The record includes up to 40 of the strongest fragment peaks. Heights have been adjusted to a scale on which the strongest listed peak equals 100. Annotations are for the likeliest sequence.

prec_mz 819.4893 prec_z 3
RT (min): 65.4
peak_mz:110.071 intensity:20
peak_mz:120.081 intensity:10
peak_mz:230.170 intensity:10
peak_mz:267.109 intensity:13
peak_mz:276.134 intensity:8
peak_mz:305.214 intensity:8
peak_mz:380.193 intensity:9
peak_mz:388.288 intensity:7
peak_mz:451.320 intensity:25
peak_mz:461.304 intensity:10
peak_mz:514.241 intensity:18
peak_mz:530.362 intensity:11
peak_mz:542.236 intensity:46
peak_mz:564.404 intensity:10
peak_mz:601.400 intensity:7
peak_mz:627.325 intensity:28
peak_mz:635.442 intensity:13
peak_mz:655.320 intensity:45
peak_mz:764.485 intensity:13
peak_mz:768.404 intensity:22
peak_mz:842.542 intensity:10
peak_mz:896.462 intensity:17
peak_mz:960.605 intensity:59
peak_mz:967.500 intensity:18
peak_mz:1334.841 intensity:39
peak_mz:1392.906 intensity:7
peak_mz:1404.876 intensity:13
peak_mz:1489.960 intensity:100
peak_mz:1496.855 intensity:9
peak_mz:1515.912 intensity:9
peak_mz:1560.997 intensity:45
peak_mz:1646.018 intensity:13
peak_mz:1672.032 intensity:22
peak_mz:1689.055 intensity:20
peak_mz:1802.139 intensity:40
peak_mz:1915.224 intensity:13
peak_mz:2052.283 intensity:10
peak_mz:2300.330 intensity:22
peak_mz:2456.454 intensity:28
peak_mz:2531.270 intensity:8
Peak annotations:
mz,ion
451.320,y1+ +K[TMTpro]
564.404,y2+ +I
635.442,y3+ +A
764.485,y4+ +E
960.605,y6+ +PV
1392.906,y7+ +K[TMTpro]
1489.960,y8+ +P
1560.997,y9+ +A
1689.055,y10+ +Q
1802.139,y11+ +I
1915.224,y12+ +I
2052.283,y13+ +H
276.134,b2+ +FQ
542.236,b4+ +EH
655.320,b5+ +I
768.404,b6+ +I
896.462,b7+ +Q
967.500,b8+ +A
1496.855,b10+ +PK[TMTpro]
1672.032,y10-NH3+
514.241,a4+
627.325,a5+
2456.454,precursor+
267.109,int(EH)
380.193,int(EHI)
530.362,int(PK[TMTpro])
601.400,int(APK[TMTpro])
110.071,imm. H
120.081,imm. F
305.214,cleaved tag
Ranked matches:
1) FQEHIIQAPK[TMTpro]PVEAIK[TMTpro] (almost certain, 99%)
Mods: a TMTpro tag on K10 and a TMTpro tag on K16
Molecular formula: C102[13C]14H188N24[15N]4O29
Precursor error: +0.5 ppm
Matched intensity: 83%
Bond coverage: 13 of 15
From protein: Cysteine and histidine-rich domain-containing protein 1 (Chordc1, D4A4T9)
Residues: 92-107
Protein's organism: Rattus norvegicus
Order not fixed by the main ion series: F1-Q2, P11-V12

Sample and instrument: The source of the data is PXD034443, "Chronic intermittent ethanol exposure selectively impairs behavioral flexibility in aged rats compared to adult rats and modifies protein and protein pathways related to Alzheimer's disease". The analysed material came from Rattus norvegicus. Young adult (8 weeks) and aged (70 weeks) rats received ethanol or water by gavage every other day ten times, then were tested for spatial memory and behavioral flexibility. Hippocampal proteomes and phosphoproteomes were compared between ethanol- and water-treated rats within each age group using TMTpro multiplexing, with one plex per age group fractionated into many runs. Experimental condition: material: hippocampus; time: young adult (8 weeks old at start); tmt mix: ethanol gavage and water gavage rats; fraction: 3. Proteins were proteolysed with trypsin. Acquisition instrument: Q Exactive HF.